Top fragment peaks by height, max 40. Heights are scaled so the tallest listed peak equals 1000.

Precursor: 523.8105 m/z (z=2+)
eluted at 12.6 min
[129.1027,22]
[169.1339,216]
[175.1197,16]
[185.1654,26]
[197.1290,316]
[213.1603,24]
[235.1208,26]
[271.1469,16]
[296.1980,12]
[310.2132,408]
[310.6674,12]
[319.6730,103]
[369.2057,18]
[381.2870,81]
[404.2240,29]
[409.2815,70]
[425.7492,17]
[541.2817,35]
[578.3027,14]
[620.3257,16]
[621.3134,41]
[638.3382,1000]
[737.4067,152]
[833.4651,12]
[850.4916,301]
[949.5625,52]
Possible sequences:
- PVLVPHTAGR (confident, 99%)
Modified residues: none
Theoretical neutral mass: 1045.6033 Da
Explained intensity: 98%
Bond coverage: 7 of 9
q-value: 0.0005
Protein match: Small ribosomal subunit protein uS7 (rps7, Q6LXI3)
Protein's organism: Methanococcus maripaludis
Precursor neutral mass: 1045.606 Da
Peptide ends: one end was not made by the enzyme
Interpreted peaks:
[129.1027,22] = ?
[169.1339,216] = a2
[175.1197,16] = y1
[185.1654,26] = internal VL-CO
[197.1290,316] = b2
[213.1603,24] = internal VL
[235.1208,26] = internal PH
[271.1469,16] = y5++
[296.1980,12] = ?
[310.2132,408] = b3
[310.6674,12] = y6-H2O++
[319.6730,103] = y6++
[369.2057,18] = y7++
[381.2870,81] = a4
[404.2240,29] = y4
[409.2815,70] = b4
[425.7492,17] = y8++
[541.2817,35] = y5
[578.3027,14] = ?
[620.3257,16] = y6-H2O
[621.3134,41] = y6-NH3
[638.3382,1000] = y6
[737.4067,152] = y7
[833.4651,12] = y8-NH3
[850.4916,301] = y8
[949.5625,52] = y9

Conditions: The study's record names Nitratidesulfovibrio vulgaris str. Hildenborough and Methanococcus maripaludis S2. Experimental condition: treatment: monoculture; material: whole cells; medium: CCMA medium, anaerobic, 37 °C; time: stationary phase. Digestion enzyme: trypsin. Instrument used: Orbitrap Exploris 480. Fragmentation used: HCD.